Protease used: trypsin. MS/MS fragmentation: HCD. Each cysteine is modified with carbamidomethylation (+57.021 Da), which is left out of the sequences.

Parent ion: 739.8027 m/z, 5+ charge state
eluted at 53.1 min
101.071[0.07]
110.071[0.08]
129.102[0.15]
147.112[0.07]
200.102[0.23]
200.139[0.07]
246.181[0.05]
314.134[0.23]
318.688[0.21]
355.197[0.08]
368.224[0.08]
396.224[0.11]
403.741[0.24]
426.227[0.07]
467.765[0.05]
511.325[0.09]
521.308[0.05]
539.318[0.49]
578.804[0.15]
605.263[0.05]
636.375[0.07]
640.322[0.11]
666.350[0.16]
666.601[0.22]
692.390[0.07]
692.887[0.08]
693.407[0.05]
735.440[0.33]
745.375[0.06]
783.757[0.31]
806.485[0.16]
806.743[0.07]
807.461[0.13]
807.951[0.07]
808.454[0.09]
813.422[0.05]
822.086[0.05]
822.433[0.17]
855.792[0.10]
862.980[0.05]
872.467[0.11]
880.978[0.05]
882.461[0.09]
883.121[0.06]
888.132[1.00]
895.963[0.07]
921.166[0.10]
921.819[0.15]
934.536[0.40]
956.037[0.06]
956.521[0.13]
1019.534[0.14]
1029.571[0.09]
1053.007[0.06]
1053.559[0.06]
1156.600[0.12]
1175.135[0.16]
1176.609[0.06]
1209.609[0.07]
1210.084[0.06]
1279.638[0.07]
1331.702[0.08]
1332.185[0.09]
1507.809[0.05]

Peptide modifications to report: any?
Negative.

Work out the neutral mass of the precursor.
3693.977 Da, obtained as 5 × (m/z − 1.00728).

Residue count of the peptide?
The peptide has 35 residues.

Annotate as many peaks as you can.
{"147.11": "y1", "246.18": "y2", "872.47": "y8", "1019.53": "y9", "1156.60": "y10", "578.80": "y10²⁺", "692.39": "y12²⁺", "862.98": "y15²⁺", "956.04": "y17²⁺", "1029.57": "y18²⁺", "1175.14": "y21²⁺", "783.76": "y21³⁺", "822.09": "y22³⁺", "855.79": "y23³⁺", "1331.70": "y24²⁺", "888.13": "y24³⁺", "921.17": "y25³⁺", "355.20": "b4", "426.23": "b5", "539.32": "b6", "636.38": "b7", "735.44": "b8", "806.49": "b9", "934.54": "b10", "129.10": "y1-H2O", "521.31": "b6-H2O", "511.33": "a6", "200.10": "internal AQ", "314.13": "internal PTD", "396.22": "internal PVAQ", "101.07": "immonium Q", "110.07": "immonium H", "692.89": "y12²⁺ 13C"}

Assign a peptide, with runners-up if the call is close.
APSVALPVAQVPTDPGHFSVLLDVKHFSPEEIAVK (98%)

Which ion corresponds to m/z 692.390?
You are looking at y12²⁺ at m/z 692.390, which corresponds to the last 12 residues (VKHFSPEEIAVK), charge 2+.

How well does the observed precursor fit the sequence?
Error in ppm: 0.0 (calculated m/z 739.8027).

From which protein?
Heat shock protein beta-6 (HSPB6, O14558), residues 57 to 91.

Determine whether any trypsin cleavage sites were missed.
1 found, after K25.